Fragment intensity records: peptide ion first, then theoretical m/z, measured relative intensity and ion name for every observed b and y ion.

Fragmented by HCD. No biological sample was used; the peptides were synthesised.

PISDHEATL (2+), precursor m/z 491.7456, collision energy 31
(132.102 : 0.300) <y1>
(211.144 : 0.420) <b2>
(233.150 : 0.550) <y2>
(275.635 : 0.170) <b5++>
(298.176 : 0.040) <b3>
(304.187 : 0.030) <y3>
(340.156 : 0.800) <b6++>
(375.674 : 1.000) <b7++>
(413.203 : 0.070) <b4>
(426.198 : 0.410) <b8++>
(433.229 : 0.010) <y4>
(550.262 : 0.220) <b5>
(570.288 : 0.090) <y5>
(679.305 : 0.280) <b6>
(685.315 : 0.030) <y6>
(750.342 : 0.440) <b7>
(772.347 : 0.660) <y7>
(851.389 : 0.190) <b8>
(885.431 : 0.300) <y8>

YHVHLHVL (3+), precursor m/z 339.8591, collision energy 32
(132.102 : 0.650) <y1>
(231.170 : 0.180) <y2>
(269.132 : 0.040) <b4++>
(301.130 : 1.000) <b2>
(309.690 : 0.040) <y5++>
(368.229 : 0.290) <y3>
(394.204 : 0.050) <b6++>
(400.198 : 0.600) <b3>
(427.753 : 0.020) <y7++>
(481.313 : 0.060) <y4>
(537.257 : 0.510) <b4>
(618.372 : 0.050) <y5>
(650.341 : 0.390) <b5>
(717.441 : 0.020) <y6>
(787.400 : 0.020) <b6>

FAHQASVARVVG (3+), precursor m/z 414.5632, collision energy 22
(175.108 : 0.030) <y2>
(219.113 : 0.020) <b2>
(242.619 : 0.030) <b4++>
(251.161 : 0.010) <y5++>
(278.137 : 0.070) <b5++>
(300.695 : 0.060) <y6++>
(321.653 : 0.180) <b6++>
(344.211 : 0.010) <y7++>
(356.172 : 0.050) <b3>
(371.188 : 0.020) <b7++>
(430.277 : 0.110) <y4>
(484.230 : 0.060) <b4>
(484.757 : 0.170) <b9++>
(501.314 : 1.000) <y5>
(512.288 : 0.070) <y10++>
(534.291 : 0.640) <b10++>
(547.807 : 0.180) <y11++>
(555.267 : 0.110) <b5>
(583.825 : 0.100) <b11++>
(600.383 : 0.400) <y6>
(642.299 : 0.290) <b6>
(687.415 : 0.170) <y7>
(741.368 : 0.020) <b7>
(758.452 : 0.020) <y8>
(886.510 : 0.020) <y9>

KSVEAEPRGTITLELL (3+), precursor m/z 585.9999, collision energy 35
(132.102 : 0.560) <y1>
(216.134 : 0.060) <b2>
(245.186 : 0.390) <y2>
(315.203 : 0.040) <b3>
(444.245 : 0.040) <b4>
(515.282 : 0.050) <b5>
(528.278 : 0.070) <b10++>
(584.820 : 0.130) <b11++>
(635.344 : 0.690) <b12++>
(644.325 : 0.100) <b6>
(656.877 : 0.030) <y12++>
(691.886 : 0.580) <b13++>
(756.407 : 1.000) <b14++>
(812.949 : 0.070) <b15++>
(1168.632 : 0.040) <b11>
(1269.680 : 0.030) <b12>
(1382.764 : 0.020) <b13>

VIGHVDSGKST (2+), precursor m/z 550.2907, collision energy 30
(120.066 : 0.133) <y1>
(207.098 : 0.433) <y2>
(213.160 : 0.300) <b2>
(335.193 : 0.033) <y3>
(407.240 : 0.300) <b4>
(415.704 : 0.333) <y8++>
(444.215 : 1.000) <y9++>
(447.246 : 0.400) <b9++>
(479.246 : 0.200) <y5>
(490.762 : 0.467) <b10++>
(500.757 : 0.533) <y10++>
(506.309 : 0.267) <b5>
(594.273 : 0.300) <y6>
(621.336 : 0.233) <b6>
(693.341 : 0.333) <y7>
(708.367 : 0.133) <b7>
(765.389 : 0.233) <b8>
(887.422 : 0.800) <y9>
(893.484 : 0.400) <b9>

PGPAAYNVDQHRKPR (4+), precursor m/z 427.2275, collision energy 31
(155.081 : 0.280) <b2>
(175.119 : 0.190) <y1>
(252.134 : 0.100) <b3>
(272.172 : 0.080) <y2>
(323.171 : 0.350) <b4>
(345.865 : 0.020) <y8+++>
(347.217 : 0.040) <y5++>
(394.208 : 1.000) <b5>
(400.267 : 0.050) <y3>
(411.246 : 0.570) <y6++>
(468.760 : 0.790) <y7++>
(517.943 : 0.030) <y13+++>
(518.294 : 0.750) <y8++>
(557.272 : 0.180) <b6>
(575.315 : 0.890) <y9++>
(656.847 : 0.160) <y10++>
(671.315 : 0.060) <b7>
(692.366 : 0.140) <y11++>
(727.884 : 0.100) <y12++>

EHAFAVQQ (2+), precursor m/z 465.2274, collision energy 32
(147.076 : 0.770) <y1>
(267.109 : 0.420) <b2>
(275.135 : 0.060) <y2>
(328.164 : 0.020) <b6++>
(338.146 : 0.530) <b3>
(392.193 : 0.030) <b7++>
(485.214 : 0.320) <b4>
(556.251 : 1.000) <b5>
(655.320 : 0.510) <b6>
(783.378 : 0.070) <b7>

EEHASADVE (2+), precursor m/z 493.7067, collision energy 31
(148.060 : 1.000) <y1>
(247.129 : 0.150) <y2>
(370.646 : 0.020) <b7++>
(396.151 : 0.130) <b3>
(467.188 : 0.160) <b4>
(554.221 : 0.070) <b5>
(625.258 : 0.060) <b6>
(740.285 : 0.990) <b7>
(839.353 : 0.230) <b8>

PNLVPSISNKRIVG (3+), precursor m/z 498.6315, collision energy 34
(175.108 : 0.020) <y2>
(212.103 : 0.330) <b2>
(325.187 : 0.250) <b3>
(343.719 : 0.020) <y6++>
(387.235 : 0.060) <y7++>
(424.255 : 0.150) <b4>
(443.777 : 0.060) <y8++>
(444.293 : 0.070) <y4>
(487.293 : 0.120) <y9++>
(535.819 : 1.000) <y10++>
(572.388 : 0.060) <y5>
(585.354 : 0.150) <y11++>
(608.340 : 0.060) <b6>
(641.896 : 0.020) <y12++>
(686.431 : 0.100) <y6>
(698.917 : 0.030) <y13++>
(773.463 : 0.310) <y7>
(886.547 : 0.080) <y8>
(973.579 : 0.100) <y9>
(1070.632 : 0.420) <y10>
(1169.700 : 0.030) <y11>

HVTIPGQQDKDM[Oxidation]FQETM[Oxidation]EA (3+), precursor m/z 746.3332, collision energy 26
(219.098 : 0.177) <y2>
(237.135 : 0.529) <b2>
(338.182 : 0.177) <b3>
(366.133 : 0.471) <y3>
(367.203 : 0.059) <b7++>
(431.233 : 0.029) <b8++>
(451.266 : 1.000) <b4>
(467.181 : 0.294) <y4>
(596.223 : 0.088) <y5>
(605.341 : 0.059) <b6>
(610.307 : 0.088) <b11++>
(683.825 : 0.294) <b12++>
(724.282 : 0.059) <y6>
(733.399 : 0.177) <b7>
(757.359 : 0.294) <b13++>
(821.388 : 0.353) <b14++>
(861.458 : 0.088) <b8>
(885.909 : 0.647) <b15++>
(893.867 : 0.088) <y15++>
(936.433 : 0.382) <b16++>
(976.485 : 0.088) <b9>
(1000.932 : 0.118) <y17++>
(1009.951 : 0.235) <b17++>